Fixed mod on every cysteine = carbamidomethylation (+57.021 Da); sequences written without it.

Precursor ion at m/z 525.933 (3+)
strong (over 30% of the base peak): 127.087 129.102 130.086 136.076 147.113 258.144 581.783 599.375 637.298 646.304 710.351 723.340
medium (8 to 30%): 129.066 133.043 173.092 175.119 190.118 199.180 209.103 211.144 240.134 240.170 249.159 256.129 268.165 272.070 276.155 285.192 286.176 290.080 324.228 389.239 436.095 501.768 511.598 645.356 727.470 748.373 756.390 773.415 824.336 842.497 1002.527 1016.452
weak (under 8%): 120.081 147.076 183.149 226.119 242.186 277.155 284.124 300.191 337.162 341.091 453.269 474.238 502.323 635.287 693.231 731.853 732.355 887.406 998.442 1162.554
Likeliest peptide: [Carbamyl]-LKECCDKPLLEK [likely]; or LK[Carbamyl]ECCDKPLLEK [long shot]
The doubt is over which residue is modified.
Peak assignments for the first candidate: [(147.113, "y1"), (276.155, "y2"), (389.239, "y3"), (502.323, "y4"), (599.375, "y5"), (300.191, "y5 2+"), (727.470, "y6"), (842.497, "y7"), (1002.527, "y8"), (501.768, "y8 2+"), (1162.554, "y9"), (581.783, "y9 2+"), (646.304, "y10 2+"), (710.351, "y11 2+"), (285.192, "b2"), (130.086, "y1-NH3"), (258.144, "y2-H2O"), (637.298, "y10-H2O 2+"), (268.165, "b2-NH3"), (129.102, "a1"), (183.149, "PL-CO internal"), (211.144, "PL internal"), (272.070, "EC-H2O internal"), (290.080, "EC internal"), (324.228, "PLL internal"), (436.095, "CCD internal"), (453.269, "PLLE internal"), (133.043, "imm(C(cam))")]

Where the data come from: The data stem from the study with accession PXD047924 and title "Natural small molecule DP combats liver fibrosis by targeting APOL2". Organism of origin: Homo sapiens. Sample details: strain: LX-2; material: hepatic stellate cells (live-cell labeling); comparison: 20 µM DP-PT probe versus 20 µM DP-PT probe plus 100 µM DP. The digest was prepared with trypsin. Fragmentation was carried out by HCD, with Q Exactive as the instrument.